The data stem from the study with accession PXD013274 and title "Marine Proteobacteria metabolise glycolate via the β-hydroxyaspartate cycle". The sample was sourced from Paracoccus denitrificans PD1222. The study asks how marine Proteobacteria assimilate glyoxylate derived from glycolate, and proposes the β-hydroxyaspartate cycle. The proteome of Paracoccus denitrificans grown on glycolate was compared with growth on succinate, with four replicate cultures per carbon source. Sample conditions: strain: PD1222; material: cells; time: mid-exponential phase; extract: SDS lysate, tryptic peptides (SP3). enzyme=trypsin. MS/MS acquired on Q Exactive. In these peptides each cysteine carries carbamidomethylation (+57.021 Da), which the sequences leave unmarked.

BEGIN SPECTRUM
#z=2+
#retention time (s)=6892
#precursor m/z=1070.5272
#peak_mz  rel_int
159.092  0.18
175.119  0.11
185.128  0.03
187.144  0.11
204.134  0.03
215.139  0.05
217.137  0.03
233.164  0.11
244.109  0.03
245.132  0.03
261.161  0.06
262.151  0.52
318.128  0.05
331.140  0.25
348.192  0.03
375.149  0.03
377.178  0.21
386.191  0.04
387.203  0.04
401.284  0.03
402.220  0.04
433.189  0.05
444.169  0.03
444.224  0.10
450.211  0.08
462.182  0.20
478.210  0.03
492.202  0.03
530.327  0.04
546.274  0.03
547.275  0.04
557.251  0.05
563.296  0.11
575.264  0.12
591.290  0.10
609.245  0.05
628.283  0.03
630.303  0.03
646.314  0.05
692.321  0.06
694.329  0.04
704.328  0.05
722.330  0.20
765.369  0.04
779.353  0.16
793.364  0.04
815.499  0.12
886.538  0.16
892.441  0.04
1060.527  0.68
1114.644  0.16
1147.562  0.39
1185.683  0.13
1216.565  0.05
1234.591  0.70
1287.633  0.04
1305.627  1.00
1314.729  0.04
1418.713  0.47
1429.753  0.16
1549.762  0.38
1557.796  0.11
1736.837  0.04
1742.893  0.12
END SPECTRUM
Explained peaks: y13 at 1305.627, y12 at 1234.591, y10 at 1060.527, y2 at 262.151, y14 at 1418.713, y11 at 1147.562, y15 at 1549.762, internal SGW at 331.140, y3 at 377.178, internal SGWM at 462.182, b6 at 722.330, Imm-W at 159.092, y7 at 779.353, y1 at 175.119, a5 at 563.296, a2 at 233.164, b5 at 591.290, y6 at 692.321, b2 at 261.161, b6-18 at 704.328, internal WM at 318.128, b4-18 at 387.203, y8 at 892.441, internal FSGW at 478.210, b3 at 348.192, y4 at 492.202, internal IA at 185.128, internal GWM at 375.149, internal MI-28 at 217.137, internal MI at 245.132, internal GW at 244.109
Candidates:
* LFSGWMIASSPALSSLDDSR 0.99
Modified residues: none
Monoisotopic mass: 2139.0307 Da
Error: +4.3 ppm
Matched intensity: 74%
Bond coverage: 15 of 19